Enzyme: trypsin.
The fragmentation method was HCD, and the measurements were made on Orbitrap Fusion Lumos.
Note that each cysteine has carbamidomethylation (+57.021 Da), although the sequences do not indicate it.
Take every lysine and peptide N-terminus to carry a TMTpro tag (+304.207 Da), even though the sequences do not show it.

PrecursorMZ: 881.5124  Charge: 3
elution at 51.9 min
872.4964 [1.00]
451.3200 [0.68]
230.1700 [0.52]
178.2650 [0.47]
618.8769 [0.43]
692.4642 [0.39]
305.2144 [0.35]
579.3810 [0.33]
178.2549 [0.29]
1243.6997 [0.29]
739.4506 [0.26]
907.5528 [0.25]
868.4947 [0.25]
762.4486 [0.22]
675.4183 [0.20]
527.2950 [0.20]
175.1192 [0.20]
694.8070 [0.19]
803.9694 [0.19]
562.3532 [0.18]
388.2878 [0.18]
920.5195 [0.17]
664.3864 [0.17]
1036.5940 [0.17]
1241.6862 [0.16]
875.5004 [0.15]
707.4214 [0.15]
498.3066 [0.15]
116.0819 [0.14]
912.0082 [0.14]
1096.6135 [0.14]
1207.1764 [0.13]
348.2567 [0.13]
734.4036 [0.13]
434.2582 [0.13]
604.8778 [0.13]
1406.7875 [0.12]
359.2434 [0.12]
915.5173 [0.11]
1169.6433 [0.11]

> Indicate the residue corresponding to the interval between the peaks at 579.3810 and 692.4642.
Difference 113.0832, in line with leucine or isoleucine (L/I) (residue mass 113.0841).

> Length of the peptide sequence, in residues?
Its length is 14 residues.

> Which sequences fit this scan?
1. EEKLQLQEESQLQK [0.99]

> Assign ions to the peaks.
451.3200 -> y1, 579.3810 -> y2, 692.4642 -> y3, 907.5528 -> y5, 1036.5940 -> y6, 1406.7875 -> y9, 434.2582 -> b1, 498.3066 -> b3²⁺, 618.8769 -> b5²⁺, 675.4183 -> b6²⁺, 739.4506 -> b7²⁺, 803.9694 -> b8²⁺, 868.4947 -> b9²⁺, 912.0082 -> b10²⁺, 1096.6135 -> b13²⁺, 562.3532 -> y2-NH3, 875.5004 -> precursor-H2O³⁺, 305.2144 -> tag ion

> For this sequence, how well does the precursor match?
The m/z should be 881.5109 in theory, so the error is +1.7 ppm.

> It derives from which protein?
Hydroxysteroid dehydrogenase-like protein 2 (Hsdl2, Q2TPA8), residues 296 to 309.